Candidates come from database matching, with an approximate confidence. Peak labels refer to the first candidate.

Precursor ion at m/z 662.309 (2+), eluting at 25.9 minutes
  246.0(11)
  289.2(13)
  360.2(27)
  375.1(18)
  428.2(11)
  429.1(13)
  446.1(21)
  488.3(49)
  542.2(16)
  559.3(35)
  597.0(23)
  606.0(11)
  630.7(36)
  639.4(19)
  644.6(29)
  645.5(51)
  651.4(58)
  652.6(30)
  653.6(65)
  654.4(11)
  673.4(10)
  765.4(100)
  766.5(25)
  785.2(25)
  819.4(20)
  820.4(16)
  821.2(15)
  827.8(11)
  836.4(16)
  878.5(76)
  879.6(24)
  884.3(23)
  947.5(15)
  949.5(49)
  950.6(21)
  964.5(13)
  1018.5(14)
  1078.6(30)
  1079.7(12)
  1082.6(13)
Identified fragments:
765.4 y6
878.5 y7
653.6 parent-18^2
651.4 y5
488.3 y4
949.5 y8
559.3 b5
1078.6 y9
652.6 y5 isotope
360.2 y3
766.5 y6 isotope
879.6 y7 isotope
597.0 y10^2
950.6 y8 isotope
446.1 b4
819.4 b7-17
375.1 b3
542.2 b5-17
836.4 b7
947.5 b8-17
1018.5 b9-17
289.2 y2
964.5 b8
429.1 b4-17
1079.7 y9 isotope
428.2 b4-18
246.0 b2
673.4 b6
Best candidate: MNEALNYQANR
Match probability: 0.99
Calculated mass: 1322.6037 Da
Share of listed intensity explained: 76%
Bond coverage: 9 of 10

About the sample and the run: The sample: run type: fraction series; organism: Methanosaeta and Candidatus Velamenicoccus archaeovorus (enrichment culture); material: cells; medium: methanogenic medium with limonene as carbon source; fraction: gel slice 10. The peptides result from digestion with trypsin. Setup: LTQ Orbitrap Velos, CID. Fragment tolerance: 0.5 m/z.